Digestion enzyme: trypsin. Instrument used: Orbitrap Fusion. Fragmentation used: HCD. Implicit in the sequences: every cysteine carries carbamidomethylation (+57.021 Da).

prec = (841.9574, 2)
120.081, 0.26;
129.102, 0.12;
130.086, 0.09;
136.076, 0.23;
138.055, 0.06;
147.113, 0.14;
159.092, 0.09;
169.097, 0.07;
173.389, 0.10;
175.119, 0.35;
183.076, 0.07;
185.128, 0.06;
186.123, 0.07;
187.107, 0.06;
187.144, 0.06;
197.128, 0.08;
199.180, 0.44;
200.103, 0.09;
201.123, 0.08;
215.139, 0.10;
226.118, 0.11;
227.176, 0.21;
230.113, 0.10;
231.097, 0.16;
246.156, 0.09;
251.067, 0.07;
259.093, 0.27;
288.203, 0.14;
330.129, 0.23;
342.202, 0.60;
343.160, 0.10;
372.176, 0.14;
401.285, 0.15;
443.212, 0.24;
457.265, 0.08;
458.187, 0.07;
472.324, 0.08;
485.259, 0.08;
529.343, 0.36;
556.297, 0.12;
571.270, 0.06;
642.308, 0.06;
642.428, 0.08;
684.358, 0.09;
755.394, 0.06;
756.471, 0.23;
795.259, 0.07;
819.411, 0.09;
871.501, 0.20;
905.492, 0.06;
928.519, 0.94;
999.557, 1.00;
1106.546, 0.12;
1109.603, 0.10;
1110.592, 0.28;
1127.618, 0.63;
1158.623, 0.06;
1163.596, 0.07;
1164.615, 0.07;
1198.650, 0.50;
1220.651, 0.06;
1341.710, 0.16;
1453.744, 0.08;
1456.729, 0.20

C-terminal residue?
R (arginine).

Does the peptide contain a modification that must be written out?
Yes, it carries methylation on E4.

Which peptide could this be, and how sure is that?
LLDE[Methyl]AQAGDNIGALLR (probable, 90%)

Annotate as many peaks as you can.
175.119	y1
185.128	int(AL)
199.180	a2
200.103	int(AQ)
227.176	b2
231.097	int(DE[Methyl]-CO)
259.093	int(DE[Methyl])
288.203	y2
330.129	int(DE[Methyl]A)
342.202	b3
343.160	int(E[Methyl]AQ)
372.176	int(LDE[Methyl])
401.285	y3
443.212	int(LDE[Methyl]A)
457.265	a4
458.187	int(DE[Methyl]AQ)
472.324	y4
485.259	b4
529.343	y5
556.297	b5
642.428	y6
684.358	b6
755.394	b7
756.471	y7
871.501	y8
928.519	y9
999.557	y10
1109.603	y11-H2O
1110.592	y11-NH3
1127.618	y11
1198.650	y12
1341.710	y13
1456.729	y14

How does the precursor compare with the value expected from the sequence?
With a calculated m/z of 841.9572, the error comes to +0.2 ppm.

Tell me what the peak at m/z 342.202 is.
Peak at m/z 342.202, assigned b3: the first 3 residues (LLD), charge 1+.

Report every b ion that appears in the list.
b2, b3, b4, b5, b6 and b7.